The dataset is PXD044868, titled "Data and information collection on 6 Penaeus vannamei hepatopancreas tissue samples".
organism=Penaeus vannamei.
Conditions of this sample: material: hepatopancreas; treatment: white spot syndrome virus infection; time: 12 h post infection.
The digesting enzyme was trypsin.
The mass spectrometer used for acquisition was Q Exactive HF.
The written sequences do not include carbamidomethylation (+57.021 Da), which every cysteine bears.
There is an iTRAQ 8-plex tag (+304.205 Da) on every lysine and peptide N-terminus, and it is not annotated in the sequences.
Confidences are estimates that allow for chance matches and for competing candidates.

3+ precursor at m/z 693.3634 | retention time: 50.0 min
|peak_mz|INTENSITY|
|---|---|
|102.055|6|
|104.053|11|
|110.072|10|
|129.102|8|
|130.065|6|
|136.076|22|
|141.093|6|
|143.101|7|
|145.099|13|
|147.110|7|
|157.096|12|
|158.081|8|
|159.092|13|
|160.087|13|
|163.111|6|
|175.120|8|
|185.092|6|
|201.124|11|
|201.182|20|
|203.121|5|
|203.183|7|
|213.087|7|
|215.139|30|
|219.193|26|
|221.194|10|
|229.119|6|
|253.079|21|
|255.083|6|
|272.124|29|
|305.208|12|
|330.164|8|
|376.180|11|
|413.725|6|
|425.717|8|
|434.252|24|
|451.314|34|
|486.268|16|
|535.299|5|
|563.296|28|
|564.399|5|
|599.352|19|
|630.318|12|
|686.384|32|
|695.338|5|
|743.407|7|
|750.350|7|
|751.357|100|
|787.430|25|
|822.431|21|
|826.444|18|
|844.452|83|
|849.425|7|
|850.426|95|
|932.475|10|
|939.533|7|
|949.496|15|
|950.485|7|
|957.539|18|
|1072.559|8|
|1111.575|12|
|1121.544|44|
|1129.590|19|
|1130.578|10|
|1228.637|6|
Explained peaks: 751.357 b4, 850.426 b5, 844.452 y8, 1121.544 b8, 686.384 y6, 215.139 y2, 272.124 int(VGD), 563.296 b2, 787.430 y7, 434.252 b1, 822.431 a5, 599.352 y5, 1129.590 y11, 957.539 y9, 826.444 y8-H2O, 486.268 y4, 949.496 b6, 157.096 int(GV), 1111.575 y11-H2O, 104.053 immonium M, 201.124 int(SL), 932.475 b15(2+), 1072.559 y10, 330.164 y3, 129.102 int(GV-CO), 939.533 y9-H2O, 213.087 int(DP), 1228.637 y12, 102.055 immonium E, 413.725 y8-H2O(2+), 229.119 int(DL), 185.092 int(DP-CO), 535.299 a2
Candidates, best first:
1. EEMGVVGDLGTSLRDPV (99%)
Modifications: only the fixed ones
Formula: C81[13C]7H148N23[15N]O31S
Monoisotopic mass: 2077.0668 Da
Bonds covered: 14 of 16
Measured neutral mass: 2077.068 Da
Specificity: one end was not made by the enzyme